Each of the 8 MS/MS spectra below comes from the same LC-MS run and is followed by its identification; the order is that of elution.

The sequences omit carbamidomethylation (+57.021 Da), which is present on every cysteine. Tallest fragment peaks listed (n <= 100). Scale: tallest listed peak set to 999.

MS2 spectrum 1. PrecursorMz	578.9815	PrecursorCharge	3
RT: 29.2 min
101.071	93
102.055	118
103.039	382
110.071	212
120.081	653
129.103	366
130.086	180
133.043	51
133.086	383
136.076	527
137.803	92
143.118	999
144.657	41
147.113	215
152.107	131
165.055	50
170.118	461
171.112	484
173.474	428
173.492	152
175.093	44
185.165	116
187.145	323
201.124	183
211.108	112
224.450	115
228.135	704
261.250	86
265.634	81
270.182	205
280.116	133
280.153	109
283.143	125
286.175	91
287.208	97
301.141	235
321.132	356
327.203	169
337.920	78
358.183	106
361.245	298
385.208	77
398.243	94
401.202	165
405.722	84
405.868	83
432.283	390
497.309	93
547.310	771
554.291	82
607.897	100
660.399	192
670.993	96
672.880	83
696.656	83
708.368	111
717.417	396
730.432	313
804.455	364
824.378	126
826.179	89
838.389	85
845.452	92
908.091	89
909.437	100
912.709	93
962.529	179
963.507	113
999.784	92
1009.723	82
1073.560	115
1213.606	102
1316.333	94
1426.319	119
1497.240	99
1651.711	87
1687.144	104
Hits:
- AVVQVFEGTSGIDAK[hydroxyisobutyryl]K (confidence 0.90)
Marked peaks:
y1: 147.113
y2: 361.245
y3: 432.283
y4: 547.310
y5: 660.399
y6: 717.417
y7: 804.455
y9: 962.529
b2: 171.112
b3: 270.182
b4: 398.243
b5: 497.309
y1-H2O: 129.103
y1-NH3: 130.086
y10-H2O: 1073.560
a2: 143.118
int VVQ: 327.203
int DAK[hydroxyisobutyryl]: 401.202
Imm-Q: 101.071
Imm-E: 102.055
Imm-F: 120.081

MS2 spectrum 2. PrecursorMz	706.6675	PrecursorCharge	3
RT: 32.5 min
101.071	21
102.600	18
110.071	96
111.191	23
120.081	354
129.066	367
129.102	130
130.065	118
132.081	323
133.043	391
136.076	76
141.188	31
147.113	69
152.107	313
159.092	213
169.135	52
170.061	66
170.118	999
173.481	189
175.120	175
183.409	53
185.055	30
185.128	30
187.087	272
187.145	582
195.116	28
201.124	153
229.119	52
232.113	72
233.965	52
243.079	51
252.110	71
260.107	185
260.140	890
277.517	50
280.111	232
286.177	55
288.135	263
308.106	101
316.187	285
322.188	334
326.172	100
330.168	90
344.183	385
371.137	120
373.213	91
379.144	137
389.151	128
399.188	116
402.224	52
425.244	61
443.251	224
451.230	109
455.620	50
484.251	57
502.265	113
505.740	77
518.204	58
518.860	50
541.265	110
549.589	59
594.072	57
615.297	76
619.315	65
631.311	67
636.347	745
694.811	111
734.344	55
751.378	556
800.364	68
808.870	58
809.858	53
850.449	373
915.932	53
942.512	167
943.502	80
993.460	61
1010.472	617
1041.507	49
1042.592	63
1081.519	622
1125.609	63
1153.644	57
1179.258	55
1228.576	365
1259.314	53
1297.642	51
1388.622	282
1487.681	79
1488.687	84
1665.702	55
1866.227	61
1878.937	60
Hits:
- TWK[hydroxyisobutyryl]EVCFACVDGKEFR (confidence 0.90)
Marked peaks:
y1: 175.120
y2: 322.188
y3: 451.230
y5: 636.347
y6: 751.378
y7: 850.449
y8: 1010.472
y8++: 505.740
y9: 1081.519
y9++: 541.265
y10: 1228.576
y11: 1388.622
y11++: 694.811
y12: 1487.681
y13++: 808.870
y14++: 915.932
b2: 288.135
b3: 502.265
b4: 631.311
y5-NH3: 619.315
y6-NH3: 734.344
y8-NH3: 993.460
y13-NH3++: 800.364
b3-H2O: 484.251
a2: 260.140
int EV-CO: 201.124
int EV: 229.119
int VC-CO: 232.113
int VC: 260.107
int CF-CO: 280.111
int CF: 308.106
int K[hydroxyisobutyryl]E-CO: 316.187
int K[hydroxyisobutyryl]E-H2O: 326.172
int K[hydroxyisobutyryl]E: 344.183
int EVC-H2O: 371.137
int CFA: 379.144
int EVC: 389.151
int K[hydroxyisobutyryl]EV-H2O: 425.244
int K[hydroxyisobutyryl]EV: 443.251
Imm-F: 120.081
Imm-C(cam): 133.043
Imm-W: 159.092
y12 isotope: 1488.687

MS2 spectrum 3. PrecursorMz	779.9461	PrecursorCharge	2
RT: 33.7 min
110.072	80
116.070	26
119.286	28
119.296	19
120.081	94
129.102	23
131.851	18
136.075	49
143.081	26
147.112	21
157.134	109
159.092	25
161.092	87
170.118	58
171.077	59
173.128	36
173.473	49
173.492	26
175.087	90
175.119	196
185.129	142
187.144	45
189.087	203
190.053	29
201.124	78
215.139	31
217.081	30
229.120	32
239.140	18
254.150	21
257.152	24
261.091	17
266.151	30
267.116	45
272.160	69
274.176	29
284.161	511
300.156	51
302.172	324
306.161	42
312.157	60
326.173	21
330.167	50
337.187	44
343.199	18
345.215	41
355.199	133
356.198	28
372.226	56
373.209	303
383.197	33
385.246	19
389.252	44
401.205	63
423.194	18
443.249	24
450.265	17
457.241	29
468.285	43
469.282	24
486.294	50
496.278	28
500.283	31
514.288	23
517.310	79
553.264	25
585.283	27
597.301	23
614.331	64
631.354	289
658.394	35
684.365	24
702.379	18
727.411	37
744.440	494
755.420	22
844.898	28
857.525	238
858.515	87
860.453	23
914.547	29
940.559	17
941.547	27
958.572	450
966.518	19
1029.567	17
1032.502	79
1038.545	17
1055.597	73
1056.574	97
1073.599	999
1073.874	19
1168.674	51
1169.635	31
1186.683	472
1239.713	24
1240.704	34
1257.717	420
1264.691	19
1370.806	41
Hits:
- TSIAIDTIINQK[hydroxyisobutyryl]R (confidence 0.90)
Marked peaks:
y1: 175.119
y2: 389.252
y3: 517.310
y4: 631.354
y5: 744.440
y6: 857.525
y7: 958.572
y8: 1073.599
y9: 1186.683
y10: 1257.717
y11: 1370.806
b2: 189.087
b3: 302.172
b4: 373.209
b5: 486.294
y2-NH3: 372.226
y3-NH3: 500.283
y4-NH3: 614.331
y5-NH3: 727.411
y7-H2O: 940.559
y7-NH3: 941.547
y8-H2O: 1055.597
y8-NH3: 1056.574
y9-H2O: 1168.674
y10-H2O: 1239.713
y10-NH3: 1240.704
b2-H2O: 171.077
b3-H2O: 284.161
b4-H2O: 355.199
b5-H2O: 468.285
a2: 161.092
a3: 274.176
a4: 345.215
int IA-CO: 157.134
int SI-CO: 173.128
int IA: 185.129
int TI-CO: 187.144
int SI: 201.124
int TI: 215.139
int DT: 217.081
int ID: 229.120
int SIA-H2O: 254.150
int SIA: 272.160
int AID: 300.156
int IDT-H2O: 312.157
int IDT: 330.167
int QK[hydroxyisobutyryl]: 343.199
int SIAI: 385.246
int AIDT: 401.205
int IDTI: 443.249
int NQK[hydroxyisobutyryl]: 457.241

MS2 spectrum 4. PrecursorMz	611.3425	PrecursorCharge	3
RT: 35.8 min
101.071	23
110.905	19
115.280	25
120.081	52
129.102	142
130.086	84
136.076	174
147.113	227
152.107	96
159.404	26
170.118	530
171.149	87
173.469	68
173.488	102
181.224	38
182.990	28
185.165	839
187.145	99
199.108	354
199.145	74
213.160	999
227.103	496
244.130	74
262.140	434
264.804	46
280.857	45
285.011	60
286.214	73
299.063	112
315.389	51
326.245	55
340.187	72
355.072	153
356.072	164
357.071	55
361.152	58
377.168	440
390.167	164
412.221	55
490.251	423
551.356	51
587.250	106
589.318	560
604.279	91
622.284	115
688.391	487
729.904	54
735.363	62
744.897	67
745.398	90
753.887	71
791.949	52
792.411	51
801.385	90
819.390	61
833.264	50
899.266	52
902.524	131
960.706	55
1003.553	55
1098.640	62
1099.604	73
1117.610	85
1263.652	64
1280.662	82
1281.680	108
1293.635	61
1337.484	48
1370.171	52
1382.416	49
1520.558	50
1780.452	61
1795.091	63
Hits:
- VLLPEYGGTK[hydroxyisobutyryl]VVLDDK (confidence 0.90)
Marked peaks:
y1: 147.113
y2: 262.140
y3: 377.168
y4: 490.251
y5: 589.318
y6: 688.391
y7: 902.524
y10: 1117.610
y11: 1280.662
y13++: 753.887
b2: 213.160
b3: 326.245
y1-H2O: 129.102
y1-NH3: 130.086
y2-H2O: 244.130
y10-H2O: 1099.604
y11-NH3: 1263.652
a2: 185.165
int VV-CO: 171.149
int PE-CO: 199.108
int VV: 199.145
int PE: 227.103
int LPE: 340.187
int PEY: 390.167
Imm-Y: 136.076

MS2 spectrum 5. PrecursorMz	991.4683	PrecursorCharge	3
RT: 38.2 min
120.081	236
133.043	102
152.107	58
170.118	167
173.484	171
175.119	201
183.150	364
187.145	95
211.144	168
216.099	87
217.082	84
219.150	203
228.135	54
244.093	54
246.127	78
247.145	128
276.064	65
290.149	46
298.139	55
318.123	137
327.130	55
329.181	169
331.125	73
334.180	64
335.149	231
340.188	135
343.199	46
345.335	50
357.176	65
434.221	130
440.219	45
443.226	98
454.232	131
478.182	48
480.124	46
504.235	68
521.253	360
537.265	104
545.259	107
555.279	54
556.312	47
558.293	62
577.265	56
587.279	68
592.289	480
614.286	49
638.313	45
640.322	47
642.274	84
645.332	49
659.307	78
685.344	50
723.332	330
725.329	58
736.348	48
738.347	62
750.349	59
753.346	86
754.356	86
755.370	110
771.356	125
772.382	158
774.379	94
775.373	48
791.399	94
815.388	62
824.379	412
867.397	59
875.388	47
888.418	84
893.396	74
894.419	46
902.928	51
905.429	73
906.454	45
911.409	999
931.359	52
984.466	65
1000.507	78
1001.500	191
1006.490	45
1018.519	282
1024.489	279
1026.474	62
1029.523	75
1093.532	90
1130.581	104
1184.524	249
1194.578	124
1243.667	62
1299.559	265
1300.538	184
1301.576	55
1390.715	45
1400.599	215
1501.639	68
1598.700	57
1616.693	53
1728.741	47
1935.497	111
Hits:
- FVSENK[hydroxyisobutyryl]NLPIENTTDCLSTMASVCR (confidence 0.90)
Marked peaks:
y1: 175.119
y2: 335.149
y3: 434.221
y4: 521.253
y5: 592.289
y6: 723.332
y7: 824.379
y8: 911.409
y9: 1024.489
y10: 1184.524
y11: 1299.559
y12: 1400.599
y13: 1501.639
b2: 247.145
b3: 334.180
b5: 577.265
b6: 791.399
b7: 905.429
b8: 1018.519
b9++: 558.293
y2-NH3: 318.123
y8-H2O: 893.396
y9-H2O: 1006.490
y9-NH3++: 504.235
b6-NH3: 774.379
b7-NH3: 888.418
b8-H2O: 1000.507
b8-NH3: 1001.500
a2: 219.150
int LP-CO: 183.150
int LP: 211.144
int NT: 216.099
int SE: 217.082
int NL: 228.135
int EN: 244.093
int DC: 276.064
int NK[hydroxyisobutyryl]: 329.181
int SEN: 331.125
int PIE: 340.188
int IEN: 357.176
int NK[hydroxyisobutyryl]N: 443.226
int PIEN: 454.232
int SENK[hydroxyisobutyryl]: 545.259
int PIENT: 555.279
int NK[hydroxyisobutyryl]NL: 556.312
Imm-F: 120.081
Imm-C(cam): 133.043

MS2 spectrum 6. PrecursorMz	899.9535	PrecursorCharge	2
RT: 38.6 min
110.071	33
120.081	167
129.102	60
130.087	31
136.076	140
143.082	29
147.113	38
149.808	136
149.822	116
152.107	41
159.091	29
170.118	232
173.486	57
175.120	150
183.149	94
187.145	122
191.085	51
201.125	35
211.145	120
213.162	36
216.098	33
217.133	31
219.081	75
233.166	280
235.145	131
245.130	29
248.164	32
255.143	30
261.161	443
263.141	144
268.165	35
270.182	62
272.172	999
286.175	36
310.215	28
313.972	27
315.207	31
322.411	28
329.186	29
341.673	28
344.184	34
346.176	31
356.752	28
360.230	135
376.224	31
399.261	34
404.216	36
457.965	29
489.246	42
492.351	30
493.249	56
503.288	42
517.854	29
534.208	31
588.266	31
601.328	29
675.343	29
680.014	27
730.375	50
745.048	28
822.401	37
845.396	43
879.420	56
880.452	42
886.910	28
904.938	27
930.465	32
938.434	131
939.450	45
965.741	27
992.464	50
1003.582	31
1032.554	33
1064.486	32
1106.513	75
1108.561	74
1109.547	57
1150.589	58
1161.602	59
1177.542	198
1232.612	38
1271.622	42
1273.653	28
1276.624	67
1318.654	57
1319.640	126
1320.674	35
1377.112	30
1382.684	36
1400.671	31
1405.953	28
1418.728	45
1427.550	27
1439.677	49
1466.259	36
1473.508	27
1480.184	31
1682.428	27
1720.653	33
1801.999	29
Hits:
- FLVYVANFDEK[hydroxyisobutyryl]DPR (confidence 0.90)
Marked peaks:
y1: 175.120
y2: 272.172
y4: 601.328
y5: 730.375
y6: 845.396
y7: 992.464
y8: 1106.513
y9: 1177.542
y10: 1276.624
y11: 1439.677
b2: 261.161
b3: 360.230
y2-NH3: 255.143
a2: 233.166
int LV: 213.162
int VY-CO: 235.145
int VY: 263.141
int EK[hydroxyisobutyryl]: 344.184
int LVY: 376.224
Imm-F: 120.081
Imm-Y: 136.076

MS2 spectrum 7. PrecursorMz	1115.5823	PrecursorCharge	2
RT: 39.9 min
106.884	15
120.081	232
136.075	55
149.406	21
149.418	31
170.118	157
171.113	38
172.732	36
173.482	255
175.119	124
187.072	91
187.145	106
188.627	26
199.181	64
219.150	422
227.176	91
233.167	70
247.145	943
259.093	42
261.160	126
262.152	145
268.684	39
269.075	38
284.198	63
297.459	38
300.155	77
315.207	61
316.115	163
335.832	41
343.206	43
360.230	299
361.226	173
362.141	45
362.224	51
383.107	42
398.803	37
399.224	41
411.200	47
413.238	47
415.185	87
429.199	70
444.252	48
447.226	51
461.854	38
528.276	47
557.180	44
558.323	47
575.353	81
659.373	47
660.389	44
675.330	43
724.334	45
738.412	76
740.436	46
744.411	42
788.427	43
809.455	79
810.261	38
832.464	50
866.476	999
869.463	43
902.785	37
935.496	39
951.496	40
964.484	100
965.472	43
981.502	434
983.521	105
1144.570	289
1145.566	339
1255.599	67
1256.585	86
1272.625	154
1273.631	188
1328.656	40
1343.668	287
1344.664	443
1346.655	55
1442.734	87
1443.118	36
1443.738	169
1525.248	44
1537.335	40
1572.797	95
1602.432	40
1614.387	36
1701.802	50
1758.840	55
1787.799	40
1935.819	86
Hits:
- VFLLGEEVAQYDGAYK[hydroxyisobutyryl]VSR (confidence 0.90)
Marked peaks:
y1: 175.119
y2: 262.152
y4: 575.353
y5: 738.412
y6: 809.455
y7: 866.476
y8: 981.502
y9: 1144.570
y10: 1272.625
y11: 1343.668
y12: 1442.734
b2: 247.145
b3: 360.230
b6: 659.373
b7: 788.427
y3-H2O: 343.206
y4-NH3: 558.323
y8-NH3: 964.484
y10-NH3: 1255.599
b12-H2O: 1346.655
a2: 219.150
int LG: 171.113
int GE: 187.072
int LL-CO: 199.181
int LL: 227.176
int FL-CO: 233.167
int EE: 259.093
int FL: 261.160
int LLG: 284.198
int LGE: 300.155
int GEE: 316.115
int LLGE: 413.238
int GEEV: 415.185
int LGEE: 429.199
Imm-F: 120.081
Imm-Y: 136.075
y9 isotope: 1145.566
y10 isotope: 1273.631
y11 isotope: 1344.664

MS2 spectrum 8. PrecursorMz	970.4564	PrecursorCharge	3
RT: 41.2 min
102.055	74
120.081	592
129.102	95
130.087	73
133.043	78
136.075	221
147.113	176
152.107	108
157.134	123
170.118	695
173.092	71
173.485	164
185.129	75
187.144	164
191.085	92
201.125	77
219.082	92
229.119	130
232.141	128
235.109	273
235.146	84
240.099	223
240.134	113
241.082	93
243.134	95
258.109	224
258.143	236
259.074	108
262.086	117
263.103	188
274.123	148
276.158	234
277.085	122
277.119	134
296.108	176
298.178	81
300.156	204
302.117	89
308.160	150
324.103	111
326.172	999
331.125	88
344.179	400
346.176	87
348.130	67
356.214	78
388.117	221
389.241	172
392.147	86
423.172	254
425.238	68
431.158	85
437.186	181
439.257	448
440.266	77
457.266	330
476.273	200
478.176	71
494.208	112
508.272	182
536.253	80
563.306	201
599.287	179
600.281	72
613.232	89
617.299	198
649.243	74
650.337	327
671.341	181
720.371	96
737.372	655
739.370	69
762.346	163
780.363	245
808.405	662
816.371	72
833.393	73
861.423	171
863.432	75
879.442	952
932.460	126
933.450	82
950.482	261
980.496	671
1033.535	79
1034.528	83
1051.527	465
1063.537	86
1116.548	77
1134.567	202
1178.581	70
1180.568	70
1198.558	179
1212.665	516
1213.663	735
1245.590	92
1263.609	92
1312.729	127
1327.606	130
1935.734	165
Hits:
- EK[hydroxyisobutyryl]LCYVALDFEQEM[Oxidation]ATAASSSSLEK (confidence 0.90)
Marked peaks:
y1: 147.113
y2: 276.158
y3: 389.241
y4: 476.273
y5: 563.306
y6: 650.337
y7: 737.372
y8: 808.405
y10: 980.496
y11: 1051.527
y12: 1198.558
y13: 1327.606
b2: 344.179
b3: 457.266
b4: 617.299
b5: 780.363
b6: 879.442
b7: 950.482
b8: 1063.537
b9: 1178.581
y1-H2O: 129.102
y1-NH3: 130.087
y2-H2O: 258.143
y11-H2O: 1033.535
y12-CH4SO: 1134.567
y12-H2O: 1180.568
y13-CH4SO: 1263.609
b2-H2O: 326.172
b3-H2O: 439.257
b4-H2O: 599.287
b4-NH3: 600.281
b5-H2O: 762.346
b6-H2O: 861.423
b7-H2O: 932.460
b7-NH3: 933.450
a1: 102.055
int AL-CO: 157.134
int AT: 173.092
int AL: 185.129
int M[Oxidation]A-CO: 191.085
int SL: 201.125
int M[Oxidation]A: 219.082
int LD: 229.119
int DF-CO: 235.109
int EQ-H2O: 240.099
int LE: 243.134
int EQ: 258.109
int EM[Oxidation]-H2O: 259.074
int DF: 263.103
int LC: 274.123
int EM[Oxidation]: 277.085
int FE: 277.119
int CY-CO: 296.108
int ALD: 300.156
int CY: 324.103
int DFE: 392.147
int CYV: 423.172
int LCY: 437.186
int CYVA: 494.208
int LCYV: 536.253
Imm-F: 120.081
Imm-C(cam): 133.043
Imm-Y: 136.075

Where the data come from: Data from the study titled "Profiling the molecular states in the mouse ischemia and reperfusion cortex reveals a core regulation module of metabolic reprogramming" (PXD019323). Sample origin: Mus musculus. Digest: trypsin. The peptide ions were fragmented by HCD; the mass spectrometer was Q Exactive Plus.